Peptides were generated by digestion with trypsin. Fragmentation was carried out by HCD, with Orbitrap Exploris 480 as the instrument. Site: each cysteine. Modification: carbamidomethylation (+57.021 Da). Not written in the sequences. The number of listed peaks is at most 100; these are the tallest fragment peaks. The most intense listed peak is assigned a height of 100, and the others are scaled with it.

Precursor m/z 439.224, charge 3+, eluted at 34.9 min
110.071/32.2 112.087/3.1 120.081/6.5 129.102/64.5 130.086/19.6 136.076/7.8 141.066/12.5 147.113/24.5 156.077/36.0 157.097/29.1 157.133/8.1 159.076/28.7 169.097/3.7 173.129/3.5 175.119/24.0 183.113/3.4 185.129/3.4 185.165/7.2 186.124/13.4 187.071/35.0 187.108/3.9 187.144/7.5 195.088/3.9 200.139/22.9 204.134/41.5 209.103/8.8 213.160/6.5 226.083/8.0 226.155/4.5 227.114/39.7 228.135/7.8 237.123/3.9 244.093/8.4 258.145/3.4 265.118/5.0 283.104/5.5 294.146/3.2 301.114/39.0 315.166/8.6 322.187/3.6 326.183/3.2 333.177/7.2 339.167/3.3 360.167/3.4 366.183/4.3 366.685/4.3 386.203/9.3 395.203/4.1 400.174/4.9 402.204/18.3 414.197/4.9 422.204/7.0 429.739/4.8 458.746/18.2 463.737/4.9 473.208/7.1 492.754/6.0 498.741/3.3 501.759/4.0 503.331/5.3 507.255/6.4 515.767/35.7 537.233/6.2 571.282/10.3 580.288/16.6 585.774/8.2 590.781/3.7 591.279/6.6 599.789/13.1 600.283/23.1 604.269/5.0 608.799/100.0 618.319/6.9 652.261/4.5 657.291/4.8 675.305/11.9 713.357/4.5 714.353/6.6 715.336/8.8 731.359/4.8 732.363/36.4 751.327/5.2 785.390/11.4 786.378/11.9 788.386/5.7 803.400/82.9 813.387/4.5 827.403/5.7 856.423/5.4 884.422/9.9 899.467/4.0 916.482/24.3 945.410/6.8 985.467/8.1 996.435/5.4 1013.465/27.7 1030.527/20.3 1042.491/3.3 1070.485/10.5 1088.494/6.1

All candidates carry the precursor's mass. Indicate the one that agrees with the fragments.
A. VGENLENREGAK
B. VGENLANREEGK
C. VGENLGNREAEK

Option B, VGENLANREEGK. Looking at matched b and y ions, we get 10 for A, 15 for B and 10 for C.

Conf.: 99%
Explained peaks:
147.11: y1 +K
204.13: y2 +G
333.18: y3 +E
618.32: y5 +RE
732.36: y6 +N
366.69: y6++
803.40: y7 +A
402.20: y7++
916.48: y8 +L
458.75: y8++
1030.53: y9 +N
515.77: y9++
580.29: y10++ +E
608.80: y11++ +G
157.10: b2 +VG
130.09: y1-NH3
186.12: y2-H2O
187.11: y2-NH3
315.17: y3-H2O
714.35: y6-H2O
715.34: y6-NH3
785.39: y7-H2O
786.38: y7-NH3
507.26: y9-NH3++
571.28: y10-H2O++
599.79: y11-H2O++
600.28: y11-NH3++
129.10: a2
258.15: a3
157.13: int(LA-CO)
159.08: int(GE-CO)
185.13: int(LA)
187.07: int(GE)
200.14: int(NL-CO)
226.08: int(EN-H2O)
228.14: int(NL)
244.09: int(EN)
283.10: int(GEN-H2O)
301.11: int(GEN)
414.20: int(GENL)
112.09: imm R-NH3